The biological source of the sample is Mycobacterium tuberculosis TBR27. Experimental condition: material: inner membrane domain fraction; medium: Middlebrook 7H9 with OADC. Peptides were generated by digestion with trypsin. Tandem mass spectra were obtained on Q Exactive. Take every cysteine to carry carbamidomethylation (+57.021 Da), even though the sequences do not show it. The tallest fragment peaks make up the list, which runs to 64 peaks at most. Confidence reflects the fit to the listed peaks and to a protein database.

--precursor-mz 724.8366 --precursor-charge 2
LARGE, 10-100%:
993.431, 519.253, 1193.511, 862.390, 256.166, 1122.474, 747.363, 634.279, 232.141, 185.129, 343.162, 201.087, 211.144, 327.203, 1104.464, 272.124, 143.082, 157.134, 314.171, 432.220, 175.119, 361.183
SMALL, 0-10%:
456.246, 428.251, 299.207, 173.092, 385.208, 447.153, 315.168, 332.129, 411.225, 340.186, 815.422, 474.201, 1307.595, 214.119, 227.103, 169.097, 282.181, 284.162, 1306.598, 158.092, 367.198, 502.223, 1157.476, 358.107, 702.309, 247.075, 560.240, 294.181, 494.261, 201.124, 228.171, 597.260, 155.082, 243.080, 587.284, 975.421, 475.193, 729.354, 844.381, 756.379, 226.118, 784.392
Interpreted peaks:
143.082: b2
157.134: internal AI-CO
158.092: y1-NH3
173.092: internal AE-CO
175.119: y1
185.129: internal AI
201.087: internal AE
228.171: a3
232.141: y2
247.075: internal MD
256.166: b3
299.207: a4
314.171: internal IAE
327.203: b4
332.129: internal AEM
361.183: y3
385.208: internal AIAE
428.251: a5
432.220: y4
447.153: internal AEMD
456.246: b5
475.193: internal MDLD
502.223: y5-NH3
519.253: y5
587.284: b6
597.260: y11^2
634.279: y6
702.309: b7
729.354: y7-H2O
747.363: y7
844.381: y8-H2O
862.390: y8
975.421: y9-H2O
993.431: y9
1104.464: y10-H2O
1122.474: y10
1193.511: y11
1306.598: y12
1307.595: y12 M+1
Shortlist: {"AAIAEMDLDSAEGR": "firm"}
Formula: C58H97N17O24S | Explained intensity: 86% | Bond coverage: 12 of 13 | Protein: DNA primase (dnaG, P9WNW1) | Organism: Mycobacterium tuberculosis